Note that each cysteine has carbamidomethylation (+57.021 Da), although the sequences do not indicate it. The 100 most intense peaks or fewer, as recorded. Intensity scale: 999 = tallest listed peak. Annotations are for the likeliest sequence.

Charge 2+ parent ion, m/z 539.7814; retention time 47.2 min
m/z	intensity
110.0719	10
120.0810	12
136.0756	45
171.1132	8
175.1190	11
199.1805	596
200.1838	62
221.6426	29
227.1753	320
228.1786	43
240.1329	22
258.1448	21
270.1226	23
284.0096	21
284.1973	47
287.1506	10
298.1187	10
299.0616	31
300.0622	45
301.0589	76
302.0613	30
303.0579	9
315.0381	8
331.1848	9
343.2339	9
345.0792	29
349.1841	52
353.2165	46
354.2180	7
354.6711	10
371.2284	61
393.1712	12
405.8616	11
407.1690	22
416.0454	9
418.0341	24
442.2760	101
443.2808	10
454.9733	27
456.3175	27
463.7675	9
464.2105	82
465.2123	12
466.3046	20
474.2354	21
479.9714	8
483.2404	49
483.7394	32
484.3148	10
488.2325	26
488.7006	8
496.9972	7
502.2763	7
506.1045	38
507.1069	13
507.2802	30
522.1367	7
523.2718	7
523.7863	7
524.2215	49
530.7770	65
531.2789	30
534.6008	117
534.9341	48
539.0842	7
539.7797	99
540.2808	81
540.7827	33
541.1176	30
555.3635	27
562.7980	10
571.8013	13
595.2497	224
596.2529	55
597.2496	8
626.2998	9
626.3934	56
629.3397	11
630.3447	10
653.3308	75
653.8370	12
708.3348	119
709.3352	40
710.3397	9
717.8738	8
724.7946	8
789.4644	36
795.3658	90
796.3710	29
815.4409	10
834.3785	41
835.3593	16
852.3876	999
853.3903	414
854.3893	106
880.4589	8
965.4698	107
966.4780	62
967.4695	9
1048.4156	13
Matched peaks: y8 at 852.3876; a2 at 199.1805; y8 13C at 853.3903; b2 at 227.1753; y5 at 595.2497; y6 at 708.3348; y9 at 965.4698; y8 13C2 at 854.3893; precursor^2 at 539.7797; y7 at 795.3658; y4 at 464.2105; precursor^2 13C at 540.2808; precursor-18^2 at 530.7770; y9 13C at 966.4780; a2 13C at 200.1838; b4 at 371.2284; y5 13C at 596.2529; y3 at 349.1841; y9^2 at 483.2404; b3 at 284.1973; b4-18 at 353.2165; b2 13C at 228.1786; y8-18 at 834.3785; y6 13C at 709.3352; precursor^2 13C2 at 540.7827; y9^2 13C at 483.7394; precursor-18^2 13C at 531.2789; y7 13C at 796.3710; a5 at 456.3175; internal LGS-18 at 240.1329; internal LGS at 258.1448; y9-18^2 at 474.2354; b5-18 at 466.3046; y8-17 at 835.3593; y4 13C at 465.2123; y1 at 175.1190; b5 at 484.3148; y6^2 at 354.6711; a4 at 343.2339; y6 13C2 at 710.3397; internal LG at 171.1132; b4-18 13C at 354.2180
Call: LLGSLMDSSR (confidence 0.99)
Mods: none
Protein match: Uncharacterized protein C19orf44 (C19orf44, Q9H6X5)
Precursor neutral mass: 1077.548 Da

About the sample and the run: Material from Homo sapiens was analysed. Note that fragmentation was by HCD.